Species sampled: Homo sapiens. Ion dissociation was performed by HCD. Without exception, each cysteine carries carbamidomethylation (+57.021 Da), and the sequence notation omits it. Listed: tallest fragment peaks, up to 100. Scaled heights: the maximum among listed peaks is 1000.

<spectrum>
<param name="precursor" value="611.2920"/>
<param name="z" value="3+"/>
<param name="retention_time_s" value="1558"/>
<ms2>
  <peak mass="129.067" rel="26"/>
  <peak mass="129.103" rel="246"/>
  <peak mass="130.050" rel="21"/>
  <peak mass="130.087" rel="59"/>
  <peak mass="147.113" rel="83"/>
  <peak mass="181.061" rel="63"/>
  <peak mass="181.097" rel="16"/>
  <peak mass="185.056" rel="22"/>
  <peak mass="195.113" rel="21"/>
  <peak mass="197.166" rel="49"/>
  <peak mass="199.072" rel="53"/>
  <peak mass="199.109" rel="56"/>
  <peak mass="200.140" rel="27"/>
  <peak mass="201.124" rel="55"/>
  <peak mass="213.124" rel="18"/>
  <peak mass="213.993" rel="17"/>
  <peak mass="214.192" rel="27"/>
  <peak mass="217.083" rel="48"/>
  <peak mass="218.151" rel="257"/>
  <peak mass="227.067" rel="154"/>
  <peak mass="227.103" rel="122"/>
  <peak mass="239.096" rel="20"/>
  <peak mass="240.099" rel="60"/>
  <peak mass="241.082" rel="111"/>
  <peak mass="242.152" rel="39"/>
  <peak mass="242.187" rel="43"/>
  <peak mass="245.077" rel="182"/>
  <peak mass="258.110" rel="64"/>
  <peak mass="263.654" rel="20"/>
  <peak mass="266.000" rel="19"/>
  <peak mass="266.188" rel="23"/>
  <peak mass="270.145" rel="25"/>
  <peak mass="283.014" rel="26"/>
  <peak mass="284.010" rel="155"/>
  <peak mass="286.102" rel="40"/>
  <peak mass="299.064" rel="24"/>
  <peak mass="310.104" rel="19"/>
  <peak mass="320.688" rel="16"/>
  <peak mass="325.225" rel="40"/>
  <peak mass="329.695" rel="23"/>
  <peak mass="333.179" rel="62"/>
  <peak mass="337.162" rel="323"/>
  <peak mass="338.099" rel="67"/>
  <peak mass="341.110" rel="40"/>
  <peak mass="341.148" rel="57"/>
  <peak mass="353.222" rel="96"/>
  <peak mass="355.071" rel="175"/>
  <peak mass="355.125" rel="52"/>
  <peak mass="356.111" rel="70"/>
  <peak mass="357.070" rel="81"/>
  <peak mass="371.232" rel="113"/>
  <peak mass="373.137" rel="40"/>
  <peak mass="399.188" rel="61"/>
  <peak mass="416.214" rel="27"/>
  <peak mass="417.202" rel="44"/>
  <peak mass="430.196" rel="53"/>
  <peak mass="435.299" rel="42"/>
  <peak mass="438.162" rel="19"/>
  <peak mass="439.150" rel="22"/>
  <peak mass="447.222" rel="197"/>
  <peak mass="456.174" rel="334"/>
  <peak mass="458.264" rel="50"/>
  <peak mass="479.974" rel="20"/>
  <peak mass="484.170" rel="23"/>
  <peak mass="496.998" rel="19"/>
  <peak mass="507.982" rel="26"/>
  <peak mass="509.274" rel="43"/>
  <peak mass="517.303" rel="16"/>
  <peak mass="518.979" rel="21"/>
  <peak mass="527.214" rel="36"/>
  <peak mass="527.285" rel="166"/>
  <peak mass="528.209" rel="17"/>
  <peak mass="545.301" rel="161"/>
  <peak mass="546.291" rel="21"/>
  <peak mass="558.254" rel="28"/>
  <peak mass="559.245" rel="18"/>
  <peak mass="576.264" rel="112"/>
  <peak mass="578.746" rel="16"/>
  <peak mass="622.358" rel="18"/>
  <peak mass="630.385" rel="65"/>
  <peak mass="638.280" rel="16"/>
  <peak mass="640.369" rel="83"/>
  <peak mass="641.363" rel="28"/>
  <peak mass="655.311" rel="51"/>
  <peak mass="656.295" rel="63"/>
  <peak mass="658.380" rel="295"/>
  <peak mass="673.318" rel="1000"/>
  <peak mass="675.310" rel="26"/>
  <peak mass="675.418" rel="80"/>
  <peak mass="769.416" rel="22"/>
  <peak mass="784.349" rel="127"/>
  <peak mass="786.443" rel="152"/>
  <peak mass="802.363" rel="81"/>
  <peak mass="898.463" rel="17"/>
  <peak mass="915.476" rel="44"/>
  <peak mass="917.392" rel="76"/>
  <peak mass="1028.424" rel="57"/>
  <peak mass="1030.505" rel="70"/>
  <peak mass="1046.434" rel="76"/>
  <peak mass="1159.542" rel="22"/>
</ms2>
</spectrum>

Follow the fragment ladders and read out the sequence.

The 3+ precursor ion, m/z 611.2920, has neutral mass 1830.854 Da.

With water plus a proton (19.018) as the starting point, the y ladder from the C-terminus reads:
y1 147.113: +128.095 = K
y2 218.151: +71.038 = A
y3 333.179: +115.028 = D
y4 447.222: +114.043 = N
y5 576.264: +129.042 = E
y6 673.318: +97.054 = P
y7 802.363: +129.045 = E
y8 917.392: +115.029 = D
y9 1046.434: +129.042 = E
From the last y ion to the whole peptide (MH+): 785.43 = residues left unassigned

b series, N-terminal residue first, counted from a proton (1.007):
b2 242.187: +241.180 = a gap consistent with K + L/I
b3 371.232: +129.045 = E
b4 458.264: +87.032 = S
b5 545.301: +87.037 = S
b6 658.380: +113.079 = L/I
b7 786.443: +128.063 = Q
b8 915.476: +129.033 = E
b9 1030.505: +115.029 = D
b10 1159.542: +129.037 = E

What the steps support is <gap 241.180>ESSLQEDEPENDAK; they leave the rest open. L stands for leucine or isoleucine, which have the same mass.

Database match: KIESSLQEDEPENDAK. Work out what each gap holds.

KI accounts for the 241.180 gap (calc. 241.179).
Total: 1830.848 Da calculated, 1830.854 Da from the precursor.

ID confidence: high, 99%
Ions assigned: y1 147.11; y2 218.15; y3 333.18; y4 447.22; y5 576.26; y6 673.32; y6^2 337.16; y7 802.36; y8 917.39; y9 1046.43; b2 242.19; b3 371.23; b4 458.26; b5 545.30; b6 658.38; b6^2 329.70; b7 786.44; b8 915.48; b9 1030.51; b10 1159.54; y1-H2O 129.10; y1-NH3 130.09; y2-H2O 200.14; y2-NH3 201.12; y4-NH3 430.20; y5-H2O 558.25; y5-NH3 559.25; y6-H2O 655.31; y6-NH3 656.30; y7-H2O 784.35; y9-H2O 1028.42; y10-H2O^2 578.75; b3-H2O 353.22; b5-H2O 527.29; b6-H2O 640.37; b6-NH3 641.36; b6-H2O^2 320.69; b7-NH3 769.42; b8-NH3 898.46; a2 214.19; a5 517.30; a6 630.39; ES-H2O internal 199.07; EP-CO internal 199.11; ES internal 217.08; ED-H2O internal 227.07; EP internal 227.10; QE-H2O internal 240.10; LQ internal 242.15; ED internal 245.08; QE internal 258.11; PEN internal 341.15; QED-H2O internal 355.13; QED internal 373.14; SSLQ internal 416.21; IESS internal 417.20; PEND internal 456.17; PENDA internal 527.21